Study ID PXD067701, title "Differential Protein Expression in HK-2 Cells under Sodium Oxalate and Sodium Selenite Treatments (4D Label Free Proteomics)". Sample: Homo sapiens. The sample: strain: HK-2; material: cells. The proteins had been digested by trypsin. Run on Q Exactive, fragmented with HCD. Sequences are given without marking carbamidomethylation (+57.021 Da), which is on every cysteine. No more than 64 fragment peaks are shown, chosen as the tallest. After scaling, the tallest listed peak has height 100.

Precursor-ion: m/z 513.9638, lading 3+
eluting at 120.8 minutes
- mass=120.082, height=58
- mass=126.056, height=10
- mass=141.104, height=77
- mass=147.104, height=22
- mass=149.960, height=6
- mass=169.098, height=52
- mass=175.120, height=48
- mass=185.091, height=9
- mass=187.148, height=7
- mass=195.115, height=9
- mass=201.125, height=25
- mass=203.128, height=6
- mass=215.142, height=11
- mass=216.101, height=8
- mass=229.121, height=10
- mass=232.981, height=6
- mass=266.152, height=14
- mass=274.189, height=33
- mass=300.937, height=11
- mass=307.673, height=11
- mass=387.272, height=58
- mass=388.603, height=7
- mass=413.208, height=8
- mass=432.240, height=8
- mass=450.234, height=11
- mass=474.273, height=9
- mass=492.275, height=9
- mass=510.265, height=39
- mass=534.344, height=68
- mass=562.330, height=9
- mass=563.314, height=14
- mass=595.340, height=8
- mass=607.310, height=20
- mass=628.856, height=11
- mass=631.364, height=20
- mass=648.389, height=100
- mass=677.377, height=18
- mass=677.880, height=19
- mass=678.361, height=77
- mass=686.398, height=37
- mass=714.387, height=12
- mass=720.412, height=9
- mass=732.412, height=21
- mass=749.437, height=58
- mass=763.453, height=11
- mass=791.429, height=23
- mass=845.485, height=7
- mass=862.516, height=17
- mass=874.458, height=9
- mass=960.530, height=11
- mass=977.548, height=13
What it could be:
  APPPSIDLTNFLVR | firm
Modified residues: none
Molecular formula: C71H114N18O20
Precursor error: +15.5 ppm
Explained intensity: 84%
Bond coverage: 11 of 13
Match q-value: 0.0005
From protein: Fibronectin (FN1, P02751)
Organism: Homo sapiens
Precursor neutral mass: 1538.870 Da
Cleavage: one end was not made by the enzyme
What each peak is:
  120.082 imm F
  141.104 a2
  169.098 b2
  175.120 y1
  185.091 int. PS
  195.115 int. PP
  201.125 int. SI
  215.142 int. LT
  216.101 int. TN
  229.121 int. ID
  266.152 b3
  274.189 y2
  387.272 y3
  413.208 int. PSID
  450.234 b5
  474.273 int. NFLV
  534.344 y4
  563.314 b6
  607.310 int. PPPSID
  628.856 y11-H2O++
  631.364 y5-NH3
  648.389 y5
  677.377 y12-H2O++
  677.880 y12-NH3++
  678.361 b7
  686.398 y12++
  732.412 y6-NH3
  749.437 y6
  791.429 b8
  845.485 y7-NH3
  862.516 y7
  874.458 b9-H2O
  960.530 y8-NH3
  977.548 y8